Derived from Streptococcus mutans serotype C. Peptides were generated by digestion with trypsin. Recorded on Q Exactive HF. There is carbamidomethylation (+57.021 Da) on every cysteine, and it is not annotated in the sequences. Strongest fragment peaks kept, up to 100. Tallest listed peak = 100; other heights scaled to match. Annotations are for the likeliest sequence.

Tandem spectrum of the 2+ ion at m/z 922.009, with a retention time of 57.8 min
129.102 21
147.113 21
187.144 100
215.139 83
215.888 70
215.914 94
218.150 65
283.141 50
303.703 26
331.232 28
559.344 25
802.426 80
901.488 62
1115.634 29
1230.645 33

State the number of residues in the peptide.
The peptide has 18 residues.

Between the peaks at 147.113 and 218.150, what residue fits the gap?
Observed 71.037, residue mass 71.037, matched to alanine (A).

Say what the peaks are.
y(1) = 147.11, y(2) = 218.15, y(3) = 331.23, y(5) = 559.34, y(8) = 802.43, y(9) = 901.49, y(11) = 1115.63, y(12) = 1230.65, b(2) = 215.14, y(1)-H2O = 129.10, a(2) = 187.14

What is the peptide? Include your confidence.
TLVNGKDTIVGADVEIAK
Chance of being right: 99%
Close rivals: n/a

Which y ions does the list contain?
y1, y2, y3, y5, y8, y9, y11 and y12.